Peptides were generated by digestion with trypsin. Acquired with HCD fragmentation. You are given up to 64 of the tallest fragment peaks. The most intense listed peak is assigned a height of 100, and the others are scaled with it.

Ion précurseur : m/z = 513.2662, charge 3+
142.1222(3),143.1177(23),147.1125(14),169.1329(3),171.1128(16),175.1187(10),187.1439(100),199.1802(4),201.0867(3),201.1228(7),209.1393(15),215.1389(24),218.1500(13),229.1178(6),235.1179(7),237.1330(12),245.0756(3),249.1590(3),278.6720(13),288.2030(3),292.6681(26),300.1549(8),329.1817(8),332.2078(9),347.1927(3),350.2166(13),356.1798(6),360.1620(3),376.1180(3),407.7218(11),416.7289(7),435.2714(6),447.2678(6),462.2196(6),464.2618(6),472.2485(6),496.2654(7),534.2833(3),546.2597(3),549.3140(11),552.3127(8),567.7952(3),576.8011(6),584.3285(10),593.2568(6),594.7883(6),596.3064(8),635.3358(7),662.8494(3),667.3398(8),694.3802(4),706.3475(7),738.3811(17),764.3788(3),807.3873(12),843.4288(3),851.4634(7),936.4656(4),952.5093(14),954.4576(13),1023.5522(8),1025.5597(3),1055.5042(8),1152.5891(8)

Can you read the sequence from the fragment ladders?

Given a precursor m/z of 513.2662 and a charge of 3+, the neutral mass equals 1536.777 Da.

Series: y; read from: C-terminus; start: water plus a proton (19.018):
y1 147.1125: +128.0947 = K
y2 218.1500: +71.0375 = A
y3 347.1927: +129.0427 = E
y4 462.2196: +115.0269 = D
y5 593.2568: +131.0372 = M
y6 706.3475: +113.0907 = L/I
y7 807.3873: +101.0398 = T
y8 954.4576: +147.0703 = F
What remains between the final y ion and the whole peptide (MH+)? 583.33 = unidentified residues

Stepping through the b ions from the N-terminus, beginning from a proton (1.007):
b2 237.1330: +236.1257 = a mass that would fit H + V
b3 350.2166: +113.0836 = L/I
b4 447.2678: +97.0512 = P
b5 584.3285: +137.0607 = H

These singly charged ions give only part of the sequence: (236.1257 Da)LPHFTLMDEAK. Mass does not tell L from I, so L stands for either.

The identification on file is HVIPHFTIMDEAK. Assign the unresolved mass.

HV weighs 236.127, for the gap of 236.1257.
Peptide mass: 1536.776 Da (calculated).

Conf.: 99%
Fragment ions: y1 147.11; y2 218.15; y3 347.19; y4 462.22; y5 593.26; y6 706.35; y7 807.39; y8 954.46; y9++ 546.26; y10++ 594.79; b2 237.13; b3 350.22; b4 447.27; b5 584.33; b5++ 292.67; b7++ 416.73; b10++ 596.31; y2-NH3 201.12; y3-H2O 329.18; y8-H2O 936.47; b3-H2O 332.21; b7-H2O++ 407.72; b8-H2O++ 464.26; a2 209.14; int. MDE 376.12
Apparently also in the isolation window: TIAVEATLADYNKK, charge 3, m/z 512.95; its peaks: b2 215.14; y4 552.31; y5 667.34; y6 738.38; y7 851.46; y8 952.51; y10 1152.59